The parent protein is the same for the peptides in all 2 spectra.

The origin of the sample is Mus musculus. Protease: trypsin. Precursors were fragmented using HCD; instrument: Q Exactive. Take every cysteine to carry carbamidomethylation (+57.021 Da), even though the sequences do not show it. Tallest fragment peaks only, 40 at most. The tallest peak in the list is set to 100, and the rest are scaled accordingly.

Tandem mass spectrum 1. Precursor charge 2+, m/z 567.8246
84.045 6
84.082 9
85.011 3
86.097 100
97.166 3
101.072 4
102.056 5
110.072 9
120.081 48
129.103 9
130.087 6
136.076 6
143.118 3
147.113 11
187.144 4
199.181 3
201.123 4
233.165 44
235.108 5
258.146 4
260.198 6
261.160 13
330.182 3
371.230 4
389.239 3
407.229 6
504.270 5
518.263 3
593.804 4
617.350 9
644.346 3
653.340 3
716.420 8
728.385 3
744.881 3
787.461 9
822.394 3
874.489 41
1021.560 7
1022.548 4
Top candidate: IFSAVLDELK
ID confidence: 0.99
Assignments:
  147.113 y1
  260.198 y2
  389.239 y3
  504.270 y4
  617.350 y5
  716.420 y6
  787.461 y7
  874.489 y8
  1021.560 y9
  261.160 b2
  129.103 y1-H2O
  130.087 y1-NH3
  371.230 y3-H2O
  330.182 b3-H2O
  233.165 a2
  235.108 internal-FS
  258.146 internal-SAV
  84.045 imm E-H2O
  84.082 imm K-NH3
  86.097 imm L/I
  102.056 imm E
  120.081 imm F

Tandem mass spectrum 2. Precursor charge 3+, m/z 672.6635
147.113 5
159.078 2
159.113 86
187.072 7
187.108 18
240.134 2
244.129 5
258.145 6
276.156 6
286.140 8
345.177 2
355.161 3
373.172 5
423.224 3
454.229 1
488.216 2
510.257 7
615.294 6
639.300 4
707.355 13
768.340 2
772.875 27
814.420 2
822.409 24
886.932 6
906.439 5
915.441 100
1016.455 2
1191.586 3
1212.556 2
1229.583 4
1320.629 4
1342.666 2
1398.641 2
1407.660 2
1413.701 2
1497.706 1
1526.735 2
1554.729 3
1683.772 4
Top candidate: SVGEVMAIGRTFEESFQ(deam)K
ID confidence: 0.99
Assignments:
  147.113 y1
  276.156 y2
  423.224 y3
  510.257 y4
  639.300 y5
  768.340 y6
  1016.455 y8
  1229.583 y10
  615.294 y10 2+
  1342.666 y11
  1413.701 y12
  707.355 y12 2+
  772.875 y13 2+
  822.409 y14 2+
  886.932 y15 2+
  915.441 y16 2+
  187.108 b2
  244.129 b3
  373.172 b4
  258.145 y2-H2O
  1212.556 y10-NH3
  1526.735 y13-H2O
  906.439 y16-H2O 2+
  355.161 b4-H2O
  454.229 b5-H2O
  159.113 a2
  345.177 a4
  159.078 internal-GE-CO
  187.072 internal-GE
  286.140 internal-VGE

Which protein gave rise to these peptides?
Carbamoyl-phosphate synthase [ammonia], mitochondrial (Cps1, Q8C196).

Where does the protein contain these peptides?
SVGEVMAIGRTFEESFQK (794-811), IFSAVLDELK (1091-1100).

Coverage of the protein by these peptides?
Of the 1500 residues in the protein, the peptides cover 28, or 2%.